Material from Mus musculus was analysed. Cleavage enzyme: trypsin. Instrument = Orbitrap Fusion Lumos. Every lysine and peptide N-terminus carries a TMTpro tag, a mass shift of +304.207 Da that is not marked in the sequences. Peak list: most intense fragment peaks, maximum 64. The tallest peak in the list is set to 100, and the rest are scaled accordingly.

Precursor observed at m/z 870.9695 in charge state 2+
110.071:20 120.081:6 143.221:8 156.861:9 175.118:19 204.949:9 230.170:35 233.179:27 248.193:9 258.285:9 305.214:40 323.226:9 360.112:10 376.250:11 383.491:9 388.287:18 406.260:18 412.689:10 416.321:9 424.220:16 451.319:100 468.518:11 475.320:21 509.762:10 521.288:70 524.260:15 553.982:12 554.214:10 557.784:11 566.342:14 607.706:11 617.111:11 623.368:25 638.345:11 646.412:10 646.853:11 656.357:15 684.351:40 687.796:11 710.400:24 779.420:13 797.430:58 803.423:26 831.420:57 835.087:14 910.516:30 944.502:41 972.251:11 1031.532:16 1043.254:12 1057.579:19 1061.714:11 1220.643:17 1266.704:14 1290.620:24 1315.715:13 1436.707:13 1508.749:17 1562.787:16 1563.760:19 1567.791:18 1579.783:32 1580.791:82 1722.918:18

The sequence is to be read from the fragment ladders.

A precursor at m/z 870.9695 with charge 2+ means a neutral mass of 1739.924 Da.

y series, C-terminal residue first, counted from water plus a proton (19.018):
y1 451.319: +432.301 = K(+304.21)
y2 566.342: +115.023 = D
y3 623.368: +57.026 = G
y4 710.400: +87.032 = S
y5 797.430: +87.030 = S
y6 910.516: +113.086 = L/I
y7 1057.579: +147.063 = F
y8 1220.643: +163.064 = Y
From the final y ion to the whole peptide (MH+): 520.29 = a gap that fits C + L/I, or D + T, or E + S, after taking off the terminal +304.21 (order open)

b ions, from the N-terminus, starting at a proton (1.007):
b1 406.260: +405.253 = T with the terminal +304.21
b2 521.288: +115.028 = D
b3 684.351: +163.063 = Y
b4 831.420: +147.069 = F
b5 944.502: +113.082 = L/I
b6 1031.532: +87.030 = S
b ion 1290.620: +259.088 = a gap that fits M + Q (order open)
From the final b ion to the full peptide (MH+, water subtracted): 432.30 = K(+304.21)

TDYFLSSGDK, calculated mass 1739.923 Da, is the peptide that was matched. Telling L from I takes more than these masses.

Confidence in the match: 99%
Annotated peaks: 120.08 is immonium F, 305.21 is tag ion, 406.26 is b1, 424.22 is int YFL, 451.32 is y1, 521.29 is b2, 566.34 is y2, 623.37 is y3, 656.36 is a3, 684.35 is b3, 710.40 is y4, 779.42 is y5-H2O, 797.43 is y5, 803.42 is a4, 831.42 is b4, 910.52 is y6, 944.50 is b5, 1031.53 is b6, 1057.58 is y7, 1220.64 is y8, 1290.62 is b9